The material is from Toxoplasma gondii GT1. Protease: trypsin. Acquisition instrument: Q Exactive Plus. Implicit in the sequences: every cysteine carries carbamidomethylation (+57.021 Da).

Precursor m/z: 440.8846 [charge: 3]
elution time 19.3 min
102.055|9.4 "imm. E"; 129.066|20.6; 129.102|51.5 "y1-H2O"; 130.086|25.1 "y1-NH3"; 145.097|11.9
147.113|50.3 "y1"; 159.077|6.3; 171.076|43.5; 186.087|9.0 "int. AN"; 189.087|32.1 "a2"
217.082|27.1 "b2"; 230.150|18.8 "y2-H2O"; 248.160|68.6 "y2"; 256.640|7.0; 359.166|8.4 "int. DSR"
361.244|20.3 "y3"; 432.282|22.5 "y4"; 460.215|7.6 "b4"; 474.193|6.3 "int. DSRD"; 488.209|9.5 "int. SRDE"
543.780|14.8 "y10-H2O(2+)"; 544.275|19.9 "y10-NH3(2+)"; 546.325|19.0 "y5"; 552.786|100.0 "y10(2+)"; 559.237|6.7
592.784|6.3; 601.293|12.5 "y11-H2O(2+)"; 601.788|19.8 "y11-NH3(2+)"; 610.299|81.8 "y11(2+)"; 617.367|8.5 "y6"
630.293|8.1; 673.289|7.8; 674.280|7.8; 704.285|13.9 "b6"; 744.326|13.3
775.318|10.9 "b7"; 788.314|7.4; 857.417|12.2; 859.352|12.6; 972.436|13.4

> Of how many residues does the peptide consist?
It contains 12 residues.

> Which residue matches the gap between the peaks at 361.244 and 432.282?
The step is 71.038; alanine (A) has residue mass 71.037 and matches it.

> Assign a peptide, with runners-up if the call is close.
{"TDSRDEANALTK": "firm, 99%"}

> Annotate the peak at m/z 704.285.
What appears at m/z 704.285 is b6, namely the first 6 residues (TDSRDE), charge 1+.

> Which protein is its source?
Glutamate/leucine/phenylalanine/valine dehydrogenase family protein (TGGT1_249390, S7W941), residues 740 to 751.

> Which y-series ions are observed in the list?
y1, y2, y3, y4, y5, y6, y10 and y11.

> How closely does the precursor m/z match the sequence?
The theoretical value, m/z 440.8845, yields a relative error of +0.2 ppm.